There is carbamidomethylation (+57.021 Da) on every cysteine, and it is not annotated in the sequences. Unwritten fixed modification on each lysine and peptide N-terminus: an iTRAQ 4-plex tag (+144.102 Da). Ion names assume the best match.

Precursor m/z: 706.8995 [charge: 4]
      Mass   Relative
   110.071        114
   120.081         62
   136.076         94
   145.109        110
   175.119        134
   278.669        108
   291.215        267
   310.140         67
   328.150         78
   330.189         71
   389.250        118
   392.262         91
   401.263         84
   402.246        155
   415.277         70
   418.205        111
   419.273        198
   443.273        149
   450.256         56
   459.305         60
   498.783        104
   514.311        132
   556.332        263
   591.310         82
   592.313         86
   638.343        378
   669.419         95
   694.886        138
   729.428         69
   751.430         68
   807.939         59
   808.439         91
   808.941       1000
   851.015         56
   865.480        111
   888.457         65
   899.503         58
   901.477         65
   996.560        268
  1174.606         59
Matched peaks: 291.22 y1; 419.27 y2; 556.33 y3; 278.67 y3++; 669.42 y4; 899.50 y6; 450.26 y6++; 996.56 y7; 498.78 y7++; 330.19 b3; 443.27 b4; 514.31 b5; 888.46 b9; 638.34 b11++; 694.89 b12++; 751.43 b13++; 808.94 b14++; 865.48 b15++; 401.26 y2-H2O; 402.25 y2-NH3; 415.28 a4; 310.14 internal PTE-H2O; 328.15 internal PTE; 110.07 imm. H; 145.11 cleaved tag
First choice: AGGLATTGDKDILDIVPTEIHQK
Certainty: firm, 99%
Calculated monoisotopic mass: 2823.5707 Da
Mass error: -0.7 ppm
Matched intensity: 77%
Cleavages seen: 15 of 22

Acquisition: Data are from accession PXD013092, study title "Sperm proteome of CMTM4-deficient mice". The sample derives from Mus musculus. Sample details: material: sperm; itraq mix: Cmtm4 knockout and wild type. Digested with trypsin. Measured on Q Exactive.